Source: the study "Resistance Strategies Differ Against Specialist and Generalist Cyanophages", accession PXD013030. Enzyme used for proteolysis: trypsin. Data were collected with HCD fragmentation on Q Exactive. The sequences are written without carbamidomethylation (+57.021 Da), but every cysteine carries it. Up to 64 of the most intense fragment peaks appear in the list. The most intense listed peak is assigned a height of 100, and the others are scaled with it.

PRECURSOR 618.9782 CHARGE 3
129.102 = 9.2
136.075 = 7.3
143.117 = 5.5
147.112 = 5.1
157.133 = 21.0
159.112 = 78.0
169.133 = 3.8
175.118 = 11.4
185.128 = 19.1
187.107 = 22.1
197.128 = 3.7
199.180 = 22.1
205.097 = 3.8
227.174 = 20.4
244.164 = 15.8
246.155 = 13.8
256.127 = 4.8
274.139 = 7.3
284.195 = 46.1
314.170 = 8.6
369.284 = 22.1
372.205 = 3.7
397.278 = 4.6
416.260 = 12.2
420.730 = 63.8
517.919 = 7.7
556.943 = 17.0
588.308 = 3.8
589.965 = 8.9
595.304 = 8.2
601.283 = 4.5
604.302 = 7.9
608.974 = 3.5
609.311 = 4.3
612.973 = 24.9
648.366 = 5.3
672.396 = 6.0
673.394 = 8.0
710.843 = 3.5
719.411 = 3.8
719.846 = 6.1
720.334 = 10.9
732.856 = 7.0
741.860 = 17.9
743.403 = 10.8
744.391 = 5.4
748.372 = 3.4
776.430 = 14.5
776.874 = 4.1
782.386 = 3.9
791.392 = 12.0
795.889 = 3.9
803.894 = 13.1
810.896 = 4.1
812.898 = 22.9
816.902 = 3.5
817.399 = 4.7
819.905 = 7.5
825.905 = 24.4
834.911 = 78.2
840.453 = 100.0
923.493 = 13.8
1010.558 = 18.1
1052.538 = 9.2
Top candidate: SVSVSNVGSVLTVGDGIAR + a calcium ion in place of two protons (+37.947 Da) (site open) 40%
Fragment ions:
ion	m/z
a2	159.112
y1	175.118
b2	187.107
y2	246.155
b3-H2O	256.127
b3	274.139
y4	416.260
y17 3+	556.943
y18 3+	589.965
p-H2O 3+	612.973
y15-H2O 2+	732.856
y15 2+	741.860
y16-H2O 2+	782.386
y16 2+	791.392
b9	817.399
y17-H2O 2+	825.905
y17 2+	834.911